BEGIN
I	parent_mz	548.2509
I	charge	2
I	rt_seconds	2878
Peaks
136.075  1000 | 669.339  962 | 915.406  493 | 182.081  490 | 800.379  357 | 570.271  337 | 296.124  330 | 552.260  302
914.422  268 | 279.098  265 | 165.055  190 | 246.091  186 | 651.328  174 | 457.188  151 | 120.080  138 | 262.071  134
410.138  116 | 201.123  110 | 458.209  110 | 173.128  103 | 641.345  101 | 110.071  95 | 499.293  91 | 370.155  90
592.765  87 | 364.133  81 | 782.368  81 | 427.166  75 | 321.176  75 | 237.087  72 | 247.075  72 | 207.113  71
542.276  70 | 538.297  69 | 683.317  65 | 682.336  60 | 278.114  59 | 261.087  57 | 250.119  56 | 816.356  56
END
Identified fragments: 182.08 is y1 +Y | 296.12 is y2 +N | 427.17 is y3 +M | 370.16 is b3 +MTH | 457.19 is b4 +S | 570.27 is b5 +L | 669.34 is b6 +V | 800.38 is b7 +M | 914.42 is b8 +N | 278.11 is y2-H2O | 279.10 is y2-NH3 | 410.14 is y3-NH3 | 552.26 is b5-H2O | 651.33 is b6-H2O | 782.37 is b7-H2O | 542.28 is a5 | 641.35 is a6 | 173.13 is SL-CO internal | 201.12 is SL internal | 246.09 is MN internal | 110.07 is immonium H | 136.08 is immonium Y
Possible sequences:
- MTHSLVMNY | 99%
Mods: none
Theoretical neutral mass: 1094.4889 Da
Matched intensity: 74%
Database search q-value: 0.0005
Observed mass: 1094.487 Da
Stretches of unproven order: M1-H3

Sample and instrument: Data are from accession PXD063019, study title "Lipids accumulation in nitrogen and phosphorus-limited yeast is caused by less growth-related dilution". Species listed for the study: Yarrowia lipolytica and Rhodotorula toruloides. Conditions of this sample: strain: IFO0880; material: cells; method: label-free data-dependent acquisition, Orbitrap Fusion Lumos. The digesting enzyme was trypsin. Fragmentation method: HCD.